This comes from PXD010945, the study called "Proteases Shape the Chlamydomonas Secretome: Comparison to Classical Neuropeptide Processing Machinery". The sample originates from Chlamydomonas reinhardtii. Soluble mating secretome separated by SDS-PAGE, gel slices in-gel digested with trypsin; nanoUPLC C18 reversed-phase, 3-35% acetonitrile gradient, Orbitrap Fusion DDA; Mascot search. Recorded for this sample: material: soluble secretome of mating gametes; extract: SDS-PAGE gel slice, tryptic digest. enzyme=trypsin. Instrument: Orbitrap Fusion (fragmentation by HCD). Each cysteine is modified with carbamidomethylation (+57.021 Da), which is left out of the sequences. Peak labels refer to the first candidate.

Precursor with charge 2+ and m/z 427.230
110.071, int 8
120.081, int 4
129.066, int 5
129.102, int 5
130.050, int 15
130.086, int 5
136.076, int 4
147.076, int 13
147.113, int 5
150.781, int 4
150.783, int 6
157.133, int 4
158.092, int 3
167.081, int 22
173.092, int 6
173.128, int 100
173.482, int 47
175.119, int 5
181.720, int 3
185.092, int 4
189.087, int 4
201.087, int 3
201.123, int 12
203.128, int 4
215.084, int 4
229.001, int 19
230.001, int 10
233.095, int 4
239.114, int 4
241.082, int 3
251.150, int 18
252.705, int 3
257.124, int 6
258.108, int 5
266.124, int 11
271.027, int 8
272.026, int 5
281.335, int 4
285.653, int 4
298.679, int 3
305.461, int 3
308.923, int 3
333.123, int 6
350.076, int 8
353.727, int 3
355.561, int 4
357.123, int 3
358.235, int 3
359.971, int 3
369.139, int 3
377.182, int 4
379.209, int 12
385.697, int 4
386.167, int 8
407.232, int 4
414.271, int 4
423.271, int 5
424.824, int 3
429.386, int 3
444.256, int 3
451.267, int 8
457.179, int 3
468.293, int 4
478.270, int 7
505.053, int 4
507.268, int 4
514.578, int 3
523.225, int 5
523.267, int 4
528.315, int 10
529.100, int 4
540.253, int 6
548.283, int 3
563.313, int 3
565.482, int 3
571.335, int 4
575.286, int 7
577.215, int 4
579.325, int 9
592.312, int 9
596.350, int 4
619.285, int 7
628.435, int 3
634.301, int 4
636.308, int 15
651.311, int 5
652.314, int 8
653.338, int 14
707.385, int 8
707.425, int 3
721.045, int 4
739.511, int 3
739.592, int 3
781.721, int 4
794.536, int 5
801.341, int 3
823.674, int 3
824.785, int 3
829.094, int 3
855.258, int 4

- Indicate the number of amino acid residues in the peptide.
  7 residues in total.

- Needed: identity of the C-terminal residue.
  Glutamine (Q).

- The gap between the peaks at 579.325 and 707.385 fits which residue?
  The spacing comes out at 128.060. That corresponds to glutamine (Q), residue mass 128.059.

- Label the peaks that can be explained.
  immonium H 110.071
y1-H2O 129.066
y1-NH3 130.050
y1 147.076
a2 173.128
b2 201.123
y2-H2O 257.124
y2-NH3 258.108
int(LHQ) 379.209
y3-NH3 386.167
a4 423.271
b4 451.267
int(LHQQ) 507.268
y4-NH3 523.225
y4 540.253
b5 579.325
y5-NH3 636.308
y5 653.338
b6 707.385

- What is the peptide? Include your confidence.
  SLLHQQQ
Probability: 0.98

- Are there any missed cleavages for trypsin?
  No missed sites.

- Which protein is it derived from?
  Uncharacterized protein (CHLRE_07g317950v5, A0A2K3DIT8), residues 1448 to 1454; the same sequence is also encoded elsewhere (other genes: 2).

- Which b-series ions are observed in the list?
  b2, b4, b5 and b6.

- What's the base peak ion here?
  m/z 173.128 is identified as a2, representing the first 2 residues (SL), charge 1+, minus CO.